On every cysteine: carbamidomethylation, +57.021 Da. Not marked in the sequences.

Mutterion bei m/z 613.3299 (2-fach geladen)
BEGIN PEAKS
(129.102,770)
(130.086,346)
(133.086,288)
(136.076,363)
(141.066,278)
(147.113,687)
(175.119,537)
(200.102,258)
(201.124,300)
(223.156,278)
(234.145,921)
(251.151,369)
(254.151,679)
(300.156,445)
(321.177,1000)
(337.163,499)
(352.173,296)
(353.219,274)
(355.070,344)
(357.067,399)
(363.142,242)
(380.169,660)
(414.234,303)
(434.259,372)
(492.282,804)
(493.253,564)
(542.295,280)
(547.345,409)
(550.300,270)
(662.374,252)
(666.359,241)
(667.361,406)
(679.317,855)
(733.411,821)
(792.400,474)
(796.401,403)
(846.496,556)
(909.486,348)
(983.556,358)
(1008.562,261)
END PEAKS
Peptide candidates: {"[Carbamyl]-AQHLADILSSK": 0.99}
Molecular formula: C52H88N16O18
Calculated monoisotopic mass: 1224.6463 Da
Backbone bonds with an ion: 9 of 10
Protein: Probable ATP-dependent RNA helicase DDX20 (DDX20, Q9UHI6)
Protein positions: 322-332
Taxon: Homo sapiens
Order taken from the database: A1-Q2
Ion assignments:
ion	m/z
y1-H2O	129.102
y1-NH3	130.086
y1	147.113
LS internal	201.124
HL-CO internal	223.156
y2	234.145
HL internal	251.151
LAD internal	300.156
y3	321.177
a3	352.173
b3-NH3	363.142
b3	380.169
y4	434.259
y9 2+	492.282
b4	493.253
y5	547.345
y6	662.374
b6	679.317
y7	733.411
b7	792.400
y8	846.496
y9	983.556

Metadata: The sample is from Homo sapiens. Protein cleavage by trypsin. The data were collected using HCD fragmentation.